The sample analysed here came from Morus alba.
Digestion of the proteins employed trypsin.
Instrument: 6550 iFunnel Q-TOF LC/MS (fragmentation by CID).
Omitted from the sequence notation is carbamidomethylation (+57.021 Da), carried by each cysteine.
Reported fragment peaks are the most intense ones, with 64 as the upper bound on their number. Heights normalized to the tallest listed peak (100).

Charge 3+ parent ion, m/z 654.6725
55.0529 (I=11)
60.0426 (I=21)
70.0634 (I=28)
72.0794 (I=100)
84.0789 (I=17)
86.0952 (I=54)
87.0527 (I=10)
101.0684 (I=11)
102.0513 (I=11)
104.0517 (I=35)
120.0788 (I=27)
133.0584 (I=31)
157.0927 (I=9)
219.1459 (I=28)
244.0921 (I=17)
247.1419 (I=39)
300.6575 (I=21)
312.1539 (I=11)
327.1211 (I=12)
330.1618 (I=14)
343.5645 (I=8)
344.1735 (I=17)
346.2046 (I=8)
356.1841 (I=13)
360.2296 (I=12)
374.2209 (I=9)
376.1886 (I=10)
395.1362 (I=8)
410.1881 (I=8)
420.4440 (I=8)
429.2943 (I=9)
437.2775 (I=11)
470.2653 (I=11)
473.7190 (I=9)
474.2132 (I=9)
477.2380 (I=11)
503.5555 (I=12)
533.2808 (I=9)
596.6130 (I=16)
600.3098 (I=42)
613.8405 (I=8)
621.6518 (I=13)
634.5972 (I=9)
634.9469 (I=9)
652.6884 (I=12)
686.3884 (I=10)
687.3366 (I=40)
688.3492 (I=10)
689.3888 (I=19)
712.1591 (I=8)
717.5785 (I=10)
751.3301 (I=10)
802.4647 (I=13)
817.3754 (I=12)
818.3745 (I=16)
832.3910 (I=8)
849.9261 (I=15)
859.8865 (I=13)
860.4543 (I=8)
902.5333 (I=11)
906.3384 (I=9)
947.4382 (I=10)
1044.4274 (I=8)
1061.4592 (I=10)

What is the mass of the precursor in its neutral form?
1960.996 Da; that is (m/z − 1.00728) times 3.

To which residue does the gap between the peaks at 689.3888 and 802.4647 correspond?
The interval measures 113.0759 and matches leucine or isoleucine (L/I), residue mass 113.0841.

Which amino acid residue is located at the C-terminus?
Arginine (R)

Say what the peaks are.
70.0634 P immonium, 72.0794 V immonium, 86.0952 L/I immonium, 104.0517 M immonium, 120.0788 F immonium, 219.1459 a2, 244.0921 int(DQ), 247.1419 b2, 300.6575 y5(2+), 312.1539 int(ISE-18), 330.1618 int(ISE), 344.1735 y6(2+), 360.2296 b3, 374.2209 y3, 473.7190 y8(2+), 600.3098 y5, 687.3366 y6, 689.3888 b6, 802.4647 b7, 818.3745 y7, 849.9261 y15-17(2+), 1044.4274 y9-17, 1061.4592 y9

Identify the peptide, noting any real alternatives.
VFISELLVDQMSPEAQR - 0.99